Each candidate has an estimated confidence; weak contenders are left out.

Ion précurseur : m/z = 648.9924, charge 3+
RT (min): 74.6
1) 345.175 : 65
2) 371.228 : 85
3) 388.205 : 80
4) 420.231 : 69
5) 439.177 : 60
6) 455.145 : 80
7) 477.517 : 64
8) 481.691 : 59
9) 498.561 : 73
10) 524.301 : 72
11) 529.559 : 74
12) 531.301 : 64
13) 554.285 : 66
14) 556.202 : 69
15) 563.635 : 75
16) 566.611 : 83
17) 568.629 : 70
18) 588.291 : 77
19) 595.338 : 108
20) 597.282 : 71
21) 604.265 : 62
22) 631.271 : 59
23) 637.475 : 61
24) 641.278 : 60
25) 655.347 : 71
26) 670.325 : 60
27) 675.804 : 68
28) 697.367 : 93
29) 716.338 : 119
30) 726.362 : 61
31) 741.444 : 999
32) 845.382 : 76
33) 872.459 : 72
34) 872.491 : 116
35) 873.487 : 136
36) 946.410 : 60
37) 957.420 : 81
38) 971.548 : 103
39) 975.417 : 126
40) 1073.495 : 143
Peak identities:
y5	531.301
y7 +PI	741.444
y7^2	371.228
y8 +M	872.491
y9 +V	971.548
b7	716.338
b8 +E	845.382
b10 +EV	1073.495
PILEA internal	524.301
PILEAA internal	595.338
Ranking:
1. AEAETTLEEVMPILEAAK (good, 90%)
PTMs: none | Chemical formula: C84H141N19O31S | Calculated monoisotopic mass: 1943.9762 Da | Precursor error: -10.7 ppm | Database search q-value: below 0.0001 | Residues whose order the peaks leave open: A1-L7, P12-I13, L14-K18

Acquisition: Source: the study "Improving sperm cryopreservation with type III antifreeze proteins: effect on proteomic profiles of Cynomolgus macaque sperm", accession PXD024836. Sample conditions: organism: Macaca fascicularis; material: sperm. The peptides come from proteins digested with trypsin. For these measurements the instrument was timsTOF Pro.